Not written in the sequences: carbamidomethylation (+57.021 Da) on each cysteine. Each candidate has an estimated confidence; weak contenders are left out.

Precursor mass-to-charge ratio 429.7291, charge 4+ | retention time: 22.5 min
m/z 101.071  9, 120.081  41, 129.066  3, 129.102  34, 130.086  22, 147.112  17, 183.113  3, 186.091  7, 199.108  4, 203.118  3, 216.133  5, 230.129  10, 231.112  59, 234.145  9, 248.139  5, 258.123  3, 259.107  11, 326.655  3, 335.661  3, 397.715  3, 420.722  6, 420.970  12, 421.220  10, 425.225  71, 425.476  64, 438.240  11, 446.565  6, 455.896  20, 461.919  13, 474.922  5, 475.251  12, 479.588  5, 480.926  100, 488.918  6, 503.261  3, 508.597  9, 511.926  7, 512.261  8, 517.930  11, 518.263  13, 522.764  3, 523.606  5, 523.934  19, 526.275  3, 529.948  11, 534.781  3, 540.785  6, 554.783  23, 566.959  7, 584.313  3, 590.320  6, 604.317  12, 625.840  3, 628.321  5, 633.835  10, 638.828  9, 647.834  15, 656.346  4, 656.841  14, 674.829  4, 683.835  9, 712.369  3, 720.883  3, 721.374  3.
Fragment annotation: 101.071: a1, 120.081: F immonium, 129.066: int GA, 129.102: y1-18, 130.086: y1-17, 147.112: y1, 216.133: y2-18, 234.145: y2, 248.139: a2, 258.123: b2-18, 259.107: b2-17, 397.715: y14(4+), 425.225: p-18(4+), 425.476: p-17(4+), 438.240: y11(3+), 461.919: y12(3+), 480.926: y13(3+), 523.934: b14(3+), 529.948: y14(3+), 534.781: y9-17(2+), 584.313: b10(2+), 683.835: b12-17(2+), 712.369: y13-17(2+), 720.883: y13(2+)
Best match: QFGAQVHRRSSEVSK
Estimated probability: 99%
Formula: C72H118N26O23 | Calculated monoisotopic mass: 1714.8863 Da | Precursor error: +0.6 ppm | Backbone bonds with an ion: 7 of 14 | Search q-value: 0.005 | Protein: N-acylneuraminate cytidylyltransferase (CMAS, Q8NFW8) | Location: 103-117 | Taxon: Homo sapiens | Neutral mass: 1714.887 Da | Residues whose order the peaks leave open: Q5-S10, S11-V13

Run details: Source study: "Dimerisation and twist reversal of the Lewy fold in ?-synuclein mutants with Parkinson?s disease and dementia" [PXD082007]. Sample source (organism): Homo sapiens. Sample details: material: brain; extract: sarkosyl-insoluble fraction; method: label-free LC-MS/MS, Q Exactive Plus. Proteins were subjected to digestion with trypsin. The data were collected using HCD fragmentation.